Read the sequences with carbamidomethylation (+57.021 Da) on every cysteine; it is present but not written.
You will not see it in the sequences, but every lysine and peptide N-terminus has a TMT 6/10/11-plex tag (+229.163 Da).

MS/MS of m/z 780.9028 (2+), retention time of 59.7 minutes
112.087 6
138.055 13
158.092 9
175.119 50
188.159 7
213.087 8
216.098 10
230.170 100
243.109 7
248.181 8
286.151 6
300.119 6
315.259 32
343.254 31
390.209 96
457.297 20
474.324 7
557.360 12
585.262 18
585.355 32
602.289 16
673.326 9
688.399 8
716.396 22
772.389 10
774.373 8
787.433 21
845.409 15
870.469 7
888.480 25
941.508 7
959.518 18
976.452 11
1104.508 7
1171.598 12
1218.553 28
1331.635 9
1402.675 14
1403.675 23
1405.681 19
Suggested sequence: INQMATAPDSQR
Confidence in the match: 99%
Other possibilities: n/a
PTMs: only the fixed ones; Monoisotopic mass: 1559.7929 Da; Mass error: -1.2 ppm; Share of listed intensity explained: 87%; Backbone bonds with an ion: 9 of 11; Stretches of unproven order: P8-D9, S10-Q11
Explained peaks: 112.087 (imm(R-NH3)), 158.092 (y(1)-NH3+), 175.119 (y(1)+), 213.087 (internal PD), 216.098 (internal SQ), 230.170 (whole tag), 243.109 (internal NQ), 286.151 (y(2)-NH3+), 300.119 (internal PDS), 315.259 (a(1)+), 343.254 (b(1)+), 390.209 (y(3)+), 457.297 (b(2)+), 557.360 (a(3)+), 585.262 (y(5)-NH3+), 585.355 (b(3)+), 602.289 (y(5)+), 673.326 (y(6)+), 688.399 (a(4)+), 716.396 (b(4)+), 772.389 (prec-NH3++), 774.373 (y(7)+), 787.433 (b(5)+), 845.409 (y(8)+), 870.469 (b(6)-H2O+), 888.480 (b(6)+), 941.508 (b(7)-H2O+), 959.518 (b(7)+), 976.452 (y(9)+), 1104.508 (y(10)+), 1171.598 (b(9)+), 1218.553 (y(11)+)

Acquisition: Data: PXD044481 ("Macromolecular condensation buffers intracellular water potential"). Sample species: Mus musculus. Sample details: material: primary lung fibroblasts; tmt channels: control, hypoosmotic, hyperosmotic, low temperature, high temperature (duplicates) mixed in one run. Enzyme used for proteolysis: trypsin. Note that the data were acquired on Q Exactive with HCD fragmentation.